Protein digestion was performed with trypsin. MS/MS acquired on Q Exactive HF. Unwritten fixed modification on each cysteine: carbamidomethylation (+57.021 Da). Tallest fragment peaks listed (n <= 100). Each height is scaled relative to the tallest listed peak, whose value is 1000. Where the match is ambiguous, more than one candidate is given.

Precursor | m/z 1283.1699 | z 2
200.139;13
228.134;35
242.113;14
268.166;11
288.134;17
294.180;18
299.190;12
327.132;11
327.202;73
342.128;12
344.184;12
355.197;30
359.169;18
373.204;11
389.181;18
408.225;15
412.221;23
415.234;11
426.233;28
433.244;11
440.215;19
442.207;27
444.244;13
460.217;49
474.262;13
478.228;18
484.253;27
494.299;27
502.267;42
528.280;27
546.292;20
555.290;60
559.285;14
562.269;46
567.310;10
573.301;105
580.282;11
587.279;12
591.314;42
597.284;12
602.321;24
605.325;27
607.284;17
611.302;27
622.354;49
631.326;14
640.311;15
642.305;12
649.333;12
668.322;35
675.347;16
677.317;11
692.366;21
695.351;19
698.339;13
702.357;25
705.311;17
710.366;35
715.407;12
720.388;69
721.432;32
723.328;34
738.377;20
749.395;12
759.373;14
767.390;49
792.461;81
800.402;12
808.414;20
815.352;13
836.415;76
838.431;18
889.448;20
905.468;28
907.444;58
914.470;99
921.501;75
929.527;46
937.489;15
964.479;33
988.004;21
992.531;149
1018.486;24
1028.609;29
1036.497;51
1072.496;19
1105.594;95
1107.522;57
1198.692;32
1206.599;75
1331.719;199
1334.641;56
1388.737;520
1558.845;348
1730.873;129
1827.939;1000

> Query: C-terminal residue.
Lysine [K].

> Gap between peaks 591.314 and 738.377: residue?
Peak-to-peak difference 147.063; matches phenylalanine (F), residue mass 147.068.

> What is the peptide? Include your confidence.
AFSATLFPGDGIGPEIAEAVQSIFK [99%]

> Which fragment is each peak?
{"294.18": "y2 +FK", "494.30": "y4 +SI", "622.35": "y5 +Q", "721.43": "y6 +V", "792.46": "y7 +A", "921.50": "y8 +E", "992.53": "y9 +A", "1331.72": "y12 +PEI", "1388.74": "y13 +G", "1558.85": "y15 +GI", "1730.87": "y17 +GD", "1827.94": "y18 +P", "914.47": "y18++", "988.00": "y19++ +F", "478.23": "b5", "591.31": "b6 +L", "738.38": "b7 +F", "605.33": "y5-NH3", "905.47": "y18-H2O++", "288.13": "b3-H2O", "359.17": "b4-H2O", "460.22": "b5-H2O", "573.30": "b6-H2O", "200.14": "int. VQ-CO", "228.13": "int. VQ", "268.17": "int. IGP", "373.20": "int. SATL", "415.23": "int. LFPG", "433.24": "int. ATLF", "440.22": "int. PGDGI", "611.30": "int. PEIAEA"}

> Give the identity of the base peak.
What appears at m/z 1827.939 is y18, namely the last 18 residues (PGDGIGPEIAEAVQSIFK), charge 1+.

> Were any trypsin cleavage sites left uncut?
No site was missed.

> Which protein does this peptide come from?
Isopropylmalate dehydrogenase-like domain-containing protein (PPAR00522_LOCUS17778, A0A7S0VFD1, Polytomella parva), residues 28 to 52.